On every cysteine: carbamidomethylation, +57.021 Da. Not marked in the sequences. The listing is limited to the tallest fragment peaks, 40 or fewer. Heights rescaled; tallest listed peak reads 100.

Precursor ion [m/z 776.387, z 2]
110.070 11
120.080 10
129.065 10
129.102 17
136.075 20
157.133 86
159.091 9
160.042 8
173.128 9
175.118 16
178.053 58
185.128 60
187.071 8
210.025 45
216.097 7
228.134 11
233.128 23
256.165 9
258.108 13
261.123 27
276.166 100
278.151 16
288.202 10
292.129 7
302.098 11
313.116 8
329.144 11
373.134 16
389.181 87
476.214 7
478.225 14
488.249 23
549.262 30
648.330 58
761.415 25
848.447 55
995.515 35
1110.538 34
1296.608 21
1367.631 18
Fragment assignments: F immonium = 120.080, internal-AG = 129.065, a2 = 157.133, y1 = 175.118, b2 = 185.128, internal-GE = 187.071, b3 = 256.165, internal-AGE = 258.108, y2 = 276.166, internal-GED = 302.098, internal-AGED = 373.134, y4 = 478.225, y5 = 549.262, y6 = 648.330, y7 = 761.415, y8 = 848.447, y9 = 995.515, y10 = 1110.538, y12 = 1296.608, y13 = 1367.631
Peptide: AIAGEDFSIVASDTR
ID confidence: 0.99
Other possibilities: none in contention
Modifications: none; Formula: C66H106N18O25; Monoisotopic mass: 1550.7577 Da; Explained intensity: 61%; Bonds covered: 11 of 14; From protein: Proteasome subunit beta type-1 (Psmb1, O09061); Protein positions: 41-55; Measured neutral mass: 1550.759 Da

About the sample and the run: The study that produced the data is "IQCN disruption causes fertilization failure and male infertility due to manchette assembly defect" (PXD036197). The sample under study is from Mus musculus. The sample: strain: C57BL/6J; material: testis; time: 8 weeks of age; extract: calmodulin immunoprecipitation eluate. Proteins were proteolysed with trypsin. Instrument = Q Exactive HF. Where isotope peaks gave a fragment's charge, it was converted to its singly charged m/z.